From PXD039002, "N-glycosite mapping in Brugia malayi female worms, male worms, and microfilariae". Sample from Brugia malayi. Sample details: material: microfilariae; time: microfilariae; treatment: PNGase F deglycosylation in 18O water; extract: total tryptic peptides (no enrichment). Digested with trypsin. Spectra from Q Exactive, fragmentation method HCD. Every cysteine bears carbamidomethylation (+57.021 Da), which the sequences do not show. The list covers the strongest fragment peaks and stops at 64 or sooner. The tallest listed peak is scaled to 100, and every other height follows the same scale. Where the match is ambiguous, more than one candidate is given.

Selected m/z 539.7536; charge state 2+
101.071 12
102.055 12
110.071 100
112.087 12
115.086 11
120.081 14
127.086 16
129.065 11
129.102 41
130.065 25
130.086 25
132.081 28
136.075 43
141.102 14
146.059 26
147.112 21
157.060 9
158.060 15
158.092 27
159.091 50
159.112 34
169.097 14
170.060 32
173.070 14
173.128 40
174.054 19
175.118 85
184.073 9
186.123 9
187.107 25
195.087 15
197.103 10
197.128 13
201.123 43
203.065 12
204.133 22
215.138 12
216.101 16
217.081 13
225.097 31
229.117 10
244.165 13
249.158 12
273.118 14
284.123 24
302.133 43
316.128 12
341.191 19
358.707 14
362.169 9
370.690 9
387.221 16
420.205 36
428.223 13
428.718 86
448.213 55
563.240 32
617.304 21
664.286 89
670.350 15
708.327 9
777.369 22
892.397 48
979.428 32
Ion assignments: 175.118 y1+; 448.213 y4+; 563.240 y5+; 664.286 y6+; 777.369 y7+; 892.397 y8+; 979.428 y9+; 187.107 b2+; 302.133 b3+; 158.092 y1-NH3+; 273.118 y2-NH3+; 169.097 b2-H2O+; 284.123 b3-H2O+; 159.112 a2+; 112.087 immonium R-NH3
Possible identities: {"VSDITDASDR": "99%"}
Modifications: none
Chemical formula: C42H71N13O20
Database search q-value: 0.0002
Neutral mass: 1077.493 Da
Residues the ladder does not order: A7-D9